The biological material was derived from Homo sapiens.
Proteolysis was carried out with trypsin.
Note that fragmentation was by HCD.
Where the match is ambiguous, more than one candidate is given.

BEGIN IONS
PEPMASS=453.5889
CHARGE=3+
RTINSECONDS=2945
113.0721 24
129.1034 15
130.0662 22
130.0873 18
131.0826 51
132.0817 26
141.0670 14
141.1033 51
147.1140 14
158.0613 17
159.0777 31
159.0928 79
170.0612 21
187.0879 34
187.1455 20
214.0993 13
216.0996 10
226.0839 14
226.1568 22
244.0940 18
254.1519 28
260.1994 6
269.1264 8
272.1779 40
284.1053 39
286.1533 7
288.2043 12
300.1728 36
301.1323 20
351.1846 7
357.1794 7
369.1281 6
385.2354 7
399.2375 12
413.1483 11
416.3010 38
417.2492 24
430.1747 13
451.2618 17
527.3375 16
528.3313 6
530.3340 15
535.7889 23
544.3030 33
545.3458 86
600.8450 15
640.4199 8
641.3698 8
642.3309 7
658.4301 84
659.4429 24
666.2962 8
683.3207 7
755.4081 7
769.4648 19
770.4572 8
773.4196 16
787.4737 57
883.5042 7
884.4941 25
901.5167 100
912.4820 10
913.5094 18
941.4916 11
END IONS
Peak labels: y7 at 901.5167 | y4 at 545.3458 | y5 at 658.4301 | immonium W at 159.0928 | y6 at 787.4737 | a2 at 131.0826 | int(LW-CO) at 272.1779 | y3 at 416.3010 | int(LW) at 300.1728 | y8^2 at 544.3030 | b2 at 159.0777 | b3-H2O at 254.1519 | y7-NH3 at 884.4941 | y8-NH3^2 at 535.7889 | int(WN) at 301.1323 | y6-H2O at 769.4648 | int(NE) at 244.0940 | y1-NH3 at 130.0873 | y7^2 at 451.2618 | y4-H2O at 527.3375 | y1-H2O at 129.1034 | y9^2 at 600.8450 | y1 at 147.1140 | int(NE-H2O) at 226.0839 | b2-H2O at 141.0670 | int(WNE) at 430.1747 | int(IER) at 399.2375 | int(NE-CO) at 216.0996 | y5-H2O at 640.4199 | y7-H2O at 883.5042 | int(ER) at 286.1533 | y6-H2O^2 at 385.2354 | b6-H2O at 683.3207 | int(NEI) at 357.1794 | y2 at 260.1994
Match: GTLWNEIERLK
Estimated probability: 99%
Theoretical neutral mass: 1357.7354 Da; Share of listed intensity explained: 66%; Protein: Serine/threonine-protein kinase 16 (STK16, O75716); Measured neutral mass: 1357.745 Da; Residues the ladder does not order: G1-T2